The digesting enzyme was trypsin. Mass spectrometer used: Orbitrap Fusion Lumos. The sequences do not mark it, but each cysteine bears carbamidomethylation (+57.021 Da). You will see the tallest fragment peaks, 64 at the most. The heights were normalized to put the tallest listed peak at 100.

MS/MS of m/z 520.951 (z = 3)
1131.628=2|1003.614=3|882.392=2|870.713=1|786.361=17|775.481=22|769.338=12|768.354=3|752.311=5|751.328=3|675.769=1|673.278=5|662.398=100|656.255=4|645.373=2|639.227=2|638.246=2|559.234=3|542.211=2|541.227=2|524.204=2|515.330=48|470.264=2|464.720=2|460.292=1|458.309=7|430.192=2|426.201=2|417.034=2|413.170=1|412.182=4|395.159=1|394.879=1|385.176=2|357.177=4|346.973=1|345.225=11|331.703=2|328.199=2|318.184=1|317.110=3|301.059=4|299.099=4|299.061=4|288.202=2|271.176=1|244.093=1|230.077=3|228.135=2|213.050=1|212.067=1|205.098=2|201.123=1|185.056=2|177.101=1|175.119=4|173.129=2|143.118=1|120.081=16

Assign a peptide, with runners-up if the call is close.
DNSLENLLFGLGIR (prob. 0.99)

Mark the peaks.
175.119  y1
288.202  y2
345.225  y3
458.309  y4
515.330  y5
662.398  y6
331.703  y6^2
775.481  y7
230.077  b2
317.110  b3
430.192  b4
559.234  b5
673.278  b6
786.361  b7
271.176  y2-NH3
328.199  y3-NH3
645.373  y6-NH3
212.067  b2-H2O
213.050  b2-NH3
299.099  b3-H2O
412.182  b4-H2O
413.170  b4-NH3
541.227  b5-H2O
542.211  b5-NH3
656.255  b6-NH3
768.354  b7-H2O
769.338  b7-NH3
173.129  SL-CO internal
177.101  FG-CO internal
201.123  SL internal
205.098  FG internal
228.135  NL internal
244.093  EN internal
357.177  LEN internal
470.264  LENL internal
120.081  immonium F

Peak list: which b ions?
b2, b3, b4, b5, b6 and b7.

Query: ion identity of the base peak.
m/z 662.398, ion y6, the last 6 residues (FGLGIR), charge 1+.

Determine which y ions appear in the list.
y1, y2, y3, y4, y5, y6 and y7.